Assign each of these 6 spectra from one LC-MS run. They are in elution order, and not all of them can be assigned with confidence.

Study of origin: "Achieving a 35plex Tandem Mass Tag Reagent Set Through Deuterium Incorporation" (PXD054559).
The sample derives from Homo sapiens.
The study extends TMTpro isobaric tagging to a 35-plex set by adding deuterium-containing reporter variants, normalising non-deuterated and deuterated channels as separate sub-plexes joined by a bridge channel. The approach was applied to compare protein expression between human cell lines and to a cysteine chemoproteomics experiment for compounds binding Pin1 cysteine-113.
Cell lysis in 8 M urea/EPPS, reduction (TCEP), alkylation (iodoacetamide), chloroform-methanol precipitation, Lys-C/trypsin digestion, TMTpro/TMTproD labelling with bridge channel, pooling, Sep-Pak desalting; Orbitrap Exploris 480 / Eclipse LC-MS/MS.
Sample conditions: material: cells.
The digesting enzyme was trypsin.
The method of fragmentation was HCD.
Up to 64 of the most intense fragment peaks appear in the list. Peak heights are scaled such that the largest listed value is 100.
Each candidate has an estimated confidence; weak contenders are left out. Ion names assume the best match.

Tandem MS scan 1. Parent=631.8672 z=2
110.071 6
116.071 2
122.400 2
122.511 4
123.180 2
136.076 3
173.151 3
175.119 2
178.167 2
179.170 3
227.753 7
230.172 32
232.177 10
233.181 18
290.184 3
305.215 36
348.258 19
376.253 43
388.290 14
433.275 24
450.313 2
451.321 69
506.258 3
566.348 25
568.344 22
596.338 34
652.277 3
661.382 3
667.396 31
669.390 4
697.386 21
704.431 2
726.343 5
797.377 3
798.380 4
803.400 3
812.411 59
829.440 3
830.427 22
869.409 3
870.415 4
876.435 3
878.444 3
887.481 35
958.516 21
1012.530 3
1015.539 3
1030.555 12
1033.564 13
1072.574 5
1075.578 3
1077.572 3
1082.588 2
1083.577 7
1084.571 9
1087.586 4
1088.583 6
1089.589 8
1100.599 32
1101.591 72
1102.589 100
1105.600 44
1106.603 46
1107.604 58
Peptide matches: unknown

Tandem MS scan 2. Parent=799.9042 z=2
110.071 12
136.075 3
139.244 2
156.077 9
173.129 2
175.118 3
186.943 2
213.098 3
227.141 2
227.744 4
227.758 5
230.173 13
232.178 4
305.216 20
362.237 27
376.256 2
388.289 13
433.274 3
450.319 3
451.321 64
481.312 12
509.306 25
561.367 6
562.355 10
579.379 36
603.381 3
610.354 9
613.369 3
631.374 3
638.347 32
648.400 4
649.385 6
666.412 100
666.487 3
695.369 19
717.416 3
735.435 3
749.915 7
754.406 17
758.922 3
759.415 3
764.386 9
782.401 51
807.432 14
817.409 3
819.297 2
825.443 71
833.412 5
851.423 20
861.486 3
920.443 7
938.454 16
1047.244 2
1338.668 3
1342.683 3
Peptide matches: not identified

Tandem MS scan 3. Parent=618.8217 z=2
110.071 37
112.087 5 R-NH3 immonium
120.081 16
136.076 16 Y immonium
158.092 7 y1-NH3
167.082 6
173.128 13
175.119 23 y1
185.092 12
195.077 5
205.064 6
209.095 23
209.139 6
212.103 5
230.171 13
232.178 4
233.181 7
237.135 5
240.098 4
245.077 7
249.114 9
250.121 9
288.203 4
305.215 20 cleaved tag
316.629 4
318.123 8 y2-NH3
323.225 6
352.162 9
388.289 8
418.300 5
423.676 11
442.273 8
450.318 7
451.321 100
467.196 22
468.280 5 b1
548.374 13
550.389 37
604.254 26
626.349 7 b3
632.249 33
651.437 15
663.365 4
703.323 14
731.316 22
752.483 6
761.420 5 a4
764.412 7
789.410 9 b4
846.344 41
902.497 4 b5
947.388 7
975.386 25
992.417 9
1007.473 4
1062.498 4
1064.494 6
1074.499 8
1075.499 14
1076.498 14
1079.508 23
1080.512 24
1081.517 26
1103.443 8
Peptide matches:
#1 [TMTpro]-YTGYLC[Carbamidomethyl]R 75%
#2 other 25%

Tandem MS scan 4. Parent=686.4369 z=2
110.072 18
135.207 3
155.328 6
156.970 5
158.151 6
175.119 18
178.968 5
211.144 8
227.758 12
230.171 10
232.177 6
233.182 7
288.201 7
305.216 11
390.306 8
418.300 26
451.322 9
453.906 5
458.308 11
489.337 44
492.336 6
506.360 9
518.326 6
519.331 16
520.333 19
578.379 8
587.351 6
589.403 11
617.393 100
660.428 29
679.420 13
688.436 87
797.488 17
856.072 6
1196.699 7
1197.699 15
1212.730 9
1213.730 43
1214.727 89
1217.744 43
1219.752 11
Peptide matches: none found

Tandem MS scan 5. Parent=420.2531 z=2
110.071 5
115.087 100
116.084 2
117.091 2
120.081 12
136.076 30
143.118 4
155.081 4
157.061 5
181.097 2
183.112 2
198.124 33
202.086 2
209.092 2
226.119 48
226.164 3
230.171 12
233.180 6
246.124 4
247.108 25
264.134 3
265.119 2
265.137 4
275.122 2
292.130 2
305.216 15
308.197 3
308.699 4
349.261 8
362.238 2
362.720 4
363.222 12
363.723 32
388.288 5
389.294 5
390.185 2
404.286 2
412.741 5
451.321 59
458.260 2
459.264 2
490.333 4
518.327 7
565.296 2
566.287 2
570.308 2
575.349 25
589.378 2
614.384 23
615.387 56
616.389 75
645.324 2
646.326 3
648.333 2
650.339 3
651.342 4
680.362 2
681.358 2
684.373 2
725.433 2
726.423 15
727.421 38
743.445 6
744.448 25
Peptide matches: none found

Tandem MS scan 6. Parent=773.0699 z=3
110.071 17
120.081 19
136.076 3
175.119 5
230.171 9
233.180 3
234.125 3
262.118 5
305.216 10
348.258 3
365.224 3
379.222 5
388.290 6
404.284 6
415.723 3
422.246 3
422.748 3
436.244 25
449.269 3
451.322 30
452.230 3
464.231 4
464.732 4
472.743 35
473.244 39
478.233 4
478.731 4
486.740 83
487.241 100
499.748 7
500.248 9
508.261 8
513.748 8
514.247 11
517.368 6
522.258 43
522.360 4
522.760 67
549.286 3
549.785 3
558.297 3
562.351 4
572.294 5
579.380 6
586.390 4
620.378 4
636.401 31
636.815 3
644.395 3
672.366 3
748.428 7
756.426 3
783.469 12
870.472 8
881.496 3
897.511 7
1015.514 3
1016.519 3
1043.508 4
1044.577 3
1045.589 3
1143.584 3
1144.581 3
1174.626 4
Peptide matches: no confident match